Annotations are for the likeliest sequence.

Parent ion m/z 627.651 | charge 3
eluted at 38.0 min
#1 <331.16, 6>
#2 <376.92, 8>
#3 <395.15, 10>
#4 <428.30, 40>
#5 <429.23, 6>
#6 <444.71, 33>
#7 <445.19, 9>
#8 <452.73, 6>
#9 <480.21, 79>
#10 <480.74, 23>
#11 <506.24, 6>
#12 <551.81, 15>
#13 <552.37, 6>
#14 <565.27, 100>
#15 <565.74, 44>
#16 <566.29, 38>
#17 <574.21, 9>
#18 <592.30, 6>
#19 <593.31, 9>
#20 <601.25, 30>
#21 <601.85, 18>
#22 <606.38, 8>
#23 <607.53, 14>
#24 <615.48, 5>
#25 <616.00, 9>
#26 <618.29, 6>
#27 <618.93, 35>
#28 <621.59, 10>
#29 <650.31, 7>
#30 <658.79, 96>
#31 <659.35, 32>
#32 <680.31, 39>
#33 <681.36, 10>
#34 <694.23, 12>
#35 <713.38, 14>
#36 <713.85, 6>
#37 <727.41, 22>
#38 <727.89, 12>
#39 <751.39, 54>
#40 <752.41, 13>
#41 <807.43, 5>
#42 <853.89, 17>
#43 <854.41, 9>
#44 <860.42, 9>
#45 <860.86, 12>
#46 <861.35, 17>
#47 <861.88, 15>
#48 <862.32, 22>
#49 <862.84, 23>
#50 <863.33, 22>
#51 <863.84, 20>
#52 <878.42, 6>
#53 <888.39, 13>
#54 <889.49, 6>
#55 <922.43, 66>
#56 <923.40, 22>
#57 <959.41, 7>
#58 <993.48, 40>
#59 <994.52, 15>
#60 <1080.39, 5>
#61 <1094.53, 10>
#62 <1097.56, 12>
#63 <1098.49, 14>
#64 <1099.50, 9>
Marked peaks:
y5: 565.27
b10^2+: 658.79
y9^2+: 480.21
b6: 922.43
y7: 751.39
b8^2+: 565.74
b7: 993.48
y4: 428.30
y6: 680.31
y8^2+: 444.71
b9^2+: 601.25
b11^2+: 727.41
b6 13C: 923.40
b14^2+: 853.89
b7 13C: 994.52
y7 13C: 752.41
y8: 888.39
b4: 694.23
precursor-18^3+: 621.59
y6 13C: 681.36
b3: 593.31
y9: 959.41
y3: 331.16
y4 13C: 429.23
b9-18^2+: 592.30
y8 13C: 889.49
b5: 807.43
ID: [+304.2071]-C[+57.0215]GATLDAHADHPGVR - high
PTMs: a TMTpro tag on the N-terminus and carbamidomethylation on C1 | Monoisotopic mass: 1879.9284 Da | Intensity explained: 62% | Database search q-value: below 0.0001 | Protein: Zinc protease (KY5_5974, A0A291QHB9) | Location: 95-109 | Species: Streptomyces formicae | Observed mass: 1879.931 Da

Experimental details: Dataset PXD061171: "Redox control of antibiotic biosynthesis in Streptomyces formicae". Species sampled: Streptomyces formicae. Conditions of this sample: material: whole-cell biomass; medium: SFM agar; time: 5 days growth. Digestion was done with trypsin. Tandem mass spectra were obtained on Orbitrap Eclipse by means of CID fragmentation. Fragment masses are of low resolution, good to about 0.5 m/z.